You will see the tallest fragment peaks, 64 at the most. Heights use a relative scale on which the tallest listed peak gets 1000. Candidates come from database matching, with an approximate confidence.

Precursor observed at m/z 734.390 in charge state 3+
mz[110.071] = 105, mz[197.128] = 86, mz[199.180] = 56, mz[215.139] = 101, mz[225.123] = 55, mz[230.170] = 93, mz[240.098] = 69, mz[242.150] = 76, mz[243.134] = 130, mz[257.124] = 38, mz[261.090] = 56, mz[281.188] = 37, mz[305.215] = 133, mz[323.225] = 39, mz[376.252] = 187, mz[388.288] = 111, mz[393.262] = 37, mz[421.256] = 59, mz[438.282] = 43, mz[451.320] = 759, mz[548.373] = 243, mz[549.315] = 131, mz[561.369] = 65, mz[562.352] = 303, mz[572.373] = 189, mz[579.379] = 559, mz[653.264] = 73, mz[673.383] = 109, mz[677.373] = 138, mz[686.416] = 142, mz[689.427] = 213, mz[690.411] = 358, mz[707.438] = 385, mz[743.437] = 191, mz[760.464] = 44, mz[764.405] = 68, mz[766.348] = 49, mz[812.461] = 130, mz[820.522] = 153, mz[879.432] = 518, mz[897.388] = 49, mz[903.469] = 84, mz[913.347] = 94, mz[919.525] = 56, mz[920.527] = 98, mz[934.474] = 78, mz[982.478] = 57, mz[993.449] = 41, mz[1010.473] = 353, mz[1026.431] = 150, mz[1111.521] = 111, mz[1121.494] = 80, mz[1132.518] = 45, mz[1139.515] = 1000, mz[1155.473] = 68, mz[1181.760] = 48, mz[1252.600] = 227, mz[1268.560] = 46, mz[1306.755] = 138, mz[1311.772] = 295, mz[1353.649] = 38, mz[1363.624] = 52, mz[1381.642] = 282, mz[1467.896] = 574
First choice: LLGHQQSDMELEIQQK(tmtpro)
Reliability: confident, 99%
Mods: a TMTpro tag on K16
Molecular formula: C88[13C]7H158N24[15N]2O31S
Neutral mass: 2200.148 Da
Order not fixed by the main ion series: L1-H4
Peak annotations:
110.071 → Imm-H
199.180 → a2
215.139 → int(EL-CO)
225.123 → int(EL-H2O)
242.150 → int(IQ)
243.134 → int(EL)
257.124 → int(QQ)
261.090 → int(ME)
305.215 → tag ion
393.262 → a4
421.256 → b4
451.320 → y1
549.315 → b5
561.369 → y2-H2O
562.352 → y2-NH3
579.379 → y2
677.373 → b6
689.427 → y3-H2O
690.411 → y3-NH3
707.438 → y3
764.405 → b7
820.522 → y4
879.432 → b8
982.478 → a9
993.449 → b9-NH3
1010.473 → b9
1111.521 → a10
1139.515 → b10
1252.600 → b11
1353.649 → a12
1363.624 → b12-H2O
1381.642 → b12

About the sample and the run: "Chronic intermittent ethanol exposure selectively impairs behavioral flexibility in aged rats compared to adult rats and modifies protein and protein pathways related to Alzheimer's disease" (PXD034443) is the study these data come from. Source species: Rattus norvegicus. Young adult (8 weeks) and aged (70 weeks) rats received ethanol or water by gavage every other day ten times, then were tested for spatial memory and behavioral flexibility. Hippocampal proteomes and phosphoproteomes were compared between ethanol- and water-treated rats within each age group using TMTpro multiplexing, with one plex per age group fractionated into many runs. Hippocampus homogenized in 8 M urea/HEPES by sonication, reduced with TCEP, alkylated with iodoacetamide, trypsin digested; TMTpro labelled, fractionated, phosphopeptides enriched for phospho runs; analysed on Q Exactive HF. The sample: material: hippocampus; time: young adult (8 weeks old at start); tmt mix: ethanol gavage and water gavage rats; fraction: 16. For digestion, trypsin was used. The mass spectrometer used for acquisition was Q Exactive HF.